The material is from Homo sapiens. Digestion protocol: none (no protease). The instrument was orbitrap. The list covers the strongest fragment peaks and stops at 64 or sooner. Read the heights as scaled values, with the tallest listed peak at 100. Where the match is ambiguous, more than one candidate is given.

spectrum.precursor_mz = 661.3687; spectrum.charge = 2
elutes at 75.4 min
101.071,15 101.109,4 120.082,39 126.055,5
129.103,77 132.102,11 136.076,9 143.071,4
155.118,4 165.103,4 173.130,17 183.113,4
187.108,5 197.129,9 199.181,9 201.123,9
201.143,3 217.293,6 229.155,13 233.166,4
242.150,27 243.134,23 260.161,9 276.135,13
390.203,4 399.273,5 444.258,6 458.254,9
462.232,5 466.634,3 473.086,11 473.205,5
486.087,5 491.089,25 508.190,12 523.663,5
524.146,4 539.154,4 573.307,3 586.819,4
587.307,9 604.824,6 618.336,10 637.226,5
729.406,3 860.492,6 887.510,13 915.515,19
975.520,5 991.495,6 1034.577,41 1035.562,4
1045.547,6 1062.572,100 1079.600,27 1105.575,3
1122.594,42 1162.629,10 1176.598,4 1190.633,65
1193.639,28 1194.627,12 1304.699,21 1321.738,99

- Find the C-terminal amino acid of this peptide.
  Leucine or isoleucine, i.e. L/I.

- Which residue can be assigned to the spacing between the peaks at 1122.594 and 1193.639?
  A difference of 71.045 is observed; it matches alanine (A), residue mass 71.037.

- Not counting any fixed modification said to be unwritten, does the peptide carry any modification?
  No, none to report.

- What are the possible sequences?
  KAFDRPSLFQI (99%)

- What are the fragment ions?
  101.071 -> Q immonium, 101.109 -> a1, 120.082 -> F immonium, 132.102 -> y1, 173.130 -> internal SL-28, 183.113 -> b2-17, 201.123 -> internal SL, 242.150 -> y2-18, 243.134 -> y2-17, 260.161 -> y2, 276.135 -> internal FQ, 390.203 -> y3-17, 458.254 -> b8^2+, 462.232 -> b4, 573.307 -> internal PSLFQ, 586.819 -> b10-18^2+, 587.307 -> b10-17^2+, 618.336 -> b5, 860.492 -> y7, 887.510 -> a8, 915.515 -> b8, 975.520 -> y8, 1034.577 -> a9, 1045.547 -> b9-17, 1062.572 -> b9, 1105.575 -> y9-17, 1122.594 -> y9, 1162.629 -> a10, 1176.598 -> y10-17, 1190.633 -> b10, 1193.639 -> y10

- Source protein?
  Zinc finger protein 564 (ZNF564, Q8TBZ8), residues 204 to 214.

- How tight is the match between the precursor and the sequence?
  With a calculated m/z of 661.3668, the error comes to +2.9 ppm.